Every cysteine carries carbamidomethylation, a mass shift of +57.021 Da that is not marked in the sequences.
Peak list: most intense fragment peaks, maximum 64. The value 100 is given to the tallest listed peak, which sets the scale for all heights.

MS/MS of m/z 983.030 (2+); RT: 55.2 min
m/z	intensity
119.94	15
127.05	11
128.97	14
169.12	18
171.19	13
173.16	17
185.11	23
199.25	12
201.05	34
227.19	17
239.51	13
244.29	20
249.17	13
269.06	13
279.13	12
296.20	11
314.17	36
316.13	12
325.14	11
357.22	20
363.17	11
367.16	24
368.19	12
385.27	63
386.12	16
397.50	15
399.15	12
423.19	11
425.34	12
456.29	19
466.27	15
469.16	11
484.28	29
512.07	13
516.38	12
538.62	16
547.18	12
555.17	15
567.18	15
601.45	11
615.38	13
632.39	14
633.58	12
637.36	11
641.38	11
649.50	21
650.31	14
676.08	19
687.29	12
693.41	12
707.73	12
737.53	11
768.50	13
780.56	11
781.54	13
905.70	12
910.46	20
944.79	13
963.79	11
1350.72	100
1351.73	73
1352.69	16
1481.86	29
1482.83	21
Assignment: SLLAVMPTLENFPYTIR - 0.90
Matched intensity: 52%
Source protein: Polyribonucleotide nucleotidyltransferase (pnp, P57454)
Observed mass: 1964.045 Da
Identified fragments: 119.94 = immonium F, 173.16 = a2, 201.05 = b2, 296.20 = b3-H2O, 314.17 = b3, 357.22 = a4, 367.16 = b4-H2O, 385.27 = b4, 386.12 = b4 iso1, 456.29 = a5, 466.27 = b5-H2O, 484.28 = b5, 615.38 = b6, 632.39 = y5-NH3, 649.50 = y5, 676.08 = y11^2, 910.46 = y7, 1350.72 = y11, 1351.73 = y11 iso1, 1481.86 = y12, 1482.83 = y12 iso1

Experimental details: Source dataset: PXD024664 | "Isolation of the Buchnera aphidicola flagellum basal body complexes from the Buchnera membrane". The sample was obtained from Buchnera aphidicola str. APS (Acyrthosiphon pisum). Recorded for this sample: strain: APS (symbiont of Acyrthosiphon pisum); material: Buchnera cells isolated from pea aphids; host: Acyrthosiphon pisum line LSR1, 4th instar. The peptides result from digestion with trypsin. Run on Orbitrap Fusion. The fragment scans are low resolution (about ±0.5 m/z).